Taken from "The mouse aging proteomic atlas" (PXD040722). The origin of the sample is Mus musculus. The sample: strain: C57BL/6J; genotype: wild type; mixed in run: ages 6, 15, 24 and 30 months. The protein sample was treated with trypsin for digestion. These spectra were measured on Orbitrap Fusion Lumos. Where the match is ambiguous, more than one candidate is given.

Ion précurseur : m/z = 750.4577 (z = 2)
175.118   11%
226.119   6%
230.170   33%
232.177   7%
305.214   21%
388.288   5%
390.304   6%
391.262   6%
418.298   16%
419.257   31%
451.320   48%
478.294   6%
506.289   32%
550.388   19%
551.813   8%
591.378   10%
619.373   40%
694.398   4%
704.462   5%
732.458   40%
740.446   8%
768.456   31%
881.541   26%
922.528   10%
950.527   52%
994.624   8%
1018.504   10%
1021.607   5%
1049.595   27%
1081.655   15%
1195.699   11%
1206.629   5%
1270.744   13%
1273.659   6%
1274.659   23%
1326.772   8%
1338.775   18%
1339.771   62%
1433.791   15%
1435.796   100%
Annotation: 451.320 y1 | 550.388 y2 | 768.456 y3 | 881.541 y4 | 994.624 y5 | 1081.655 y6 | 419.257 b1 | 506.289 b2 | 619.373 b3 | 732.458 b4 | 950.527 b5 | 1049.595 b6 | 391.262 a1 | 478.294 a2 | 591.378 a3 | 704.462 a4 | 922.528 a5 | 1021.607 a6 | 305.214 tag ion
Plausible peptides:
* [TMTpro]-NSLLW[Dioxidation]VK[TMTpro] (0.45)
* [TMTpro]-NSILW[Dioxidation]VK[TMTpro] (0.45)
The I/L forms fit the peaks equally well.